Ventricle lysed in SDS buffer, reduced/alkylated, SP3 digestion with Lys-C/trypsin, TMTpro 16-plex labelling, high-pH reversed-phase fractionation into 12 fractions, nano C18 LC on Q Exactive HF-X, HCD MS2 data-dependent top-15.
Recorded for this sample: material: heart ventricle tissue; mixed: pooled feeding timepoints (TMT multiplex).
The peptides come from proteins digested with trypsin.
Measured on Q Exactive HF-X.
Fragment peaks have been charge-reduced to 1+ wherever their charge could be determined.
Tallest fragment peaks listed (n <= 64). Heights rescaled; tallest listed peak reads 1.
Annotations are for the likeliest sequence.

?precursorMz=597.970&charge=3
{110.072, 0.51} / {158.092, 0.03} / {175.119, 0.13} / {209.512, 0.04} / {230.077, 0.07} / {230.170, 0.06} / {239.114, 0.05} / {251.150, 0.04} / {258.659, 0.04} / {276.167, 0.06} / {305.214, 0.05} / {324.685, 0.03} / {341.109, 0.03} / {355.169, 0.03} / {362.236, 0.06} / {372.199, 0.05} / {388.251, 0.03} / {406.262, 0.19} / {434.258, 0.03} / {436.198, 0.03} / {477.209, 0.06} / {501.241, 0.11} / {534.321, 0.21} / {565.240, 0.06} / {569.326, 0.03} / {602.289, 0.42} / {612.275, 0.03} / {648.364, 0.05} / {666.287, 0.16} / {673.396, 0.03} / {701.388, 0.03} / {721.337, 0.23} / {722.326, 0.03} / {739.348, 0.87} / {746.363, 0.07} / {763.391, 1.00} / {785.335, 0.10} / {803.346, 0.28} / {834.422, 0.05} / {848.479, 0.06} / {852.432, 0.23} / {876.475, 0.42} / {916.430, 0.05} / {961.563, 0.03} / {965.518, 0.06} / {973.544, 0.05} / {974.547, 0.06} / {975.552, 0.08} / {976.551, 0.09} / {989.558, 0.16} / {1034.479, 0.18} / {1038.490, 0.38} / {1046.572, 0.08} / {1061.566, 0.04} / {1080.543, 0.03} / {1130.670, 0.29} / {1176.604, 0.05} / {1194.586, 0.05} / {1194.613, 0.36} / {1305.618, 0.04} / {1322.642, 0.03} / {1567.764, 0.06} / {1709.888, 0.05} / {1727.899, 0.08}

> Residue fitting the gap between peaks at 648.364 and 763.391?
A residue mass of 115.027, that of aspartate (D), matches the observed gap of 115.027.

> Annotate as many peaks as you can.
110.072 [Imm-H] | 158.092 [y1-NH3] | 175.119 [y1] | 230.077 [internal-ND] | 239.114 [internal-HT] | 251.150 [internal-IH] | 305.214 [intact tag] | 372.199 [y3-CH4SO] | 406.262 [b1] | 436.198 [y3] | 501.241 [y4-CH4SO] | 534.321 [b2] | 565.240 [y4] | 602.289 [y5-CH4SO] | 648.364 [b3] | 666.287 [y5] | 739.348 [y6-CH4SO] | 746.363 [b4-NH3] | 763.391 [b4] | 785.335 [y6-H2O] | 803.346 [y6] | 848.479 [a5] | 852.432 [y7-CH4SO] | 876.475 [b5] | 916.430 [y7] | 961.563 [a6] | 965.518 [y8-CH4SO] | 989.558 [b6] | 1080.543 [y9-CH4SO] | 1194.586 [y10-CH4SO] | 1322.642 [y11-CH4SO]

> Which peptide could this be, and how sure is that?
(tmtpro)-TQNDLIHTENM(ox)R
Conf.: 0.99
Alternative assignments: n/a

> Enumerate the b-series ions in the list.
b1, b2, b3, b4, b5 and b6.

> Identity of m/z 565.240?
Ion y4 is the peak at m/z 565.240: the last 4 residues (ENMR), charge 1+.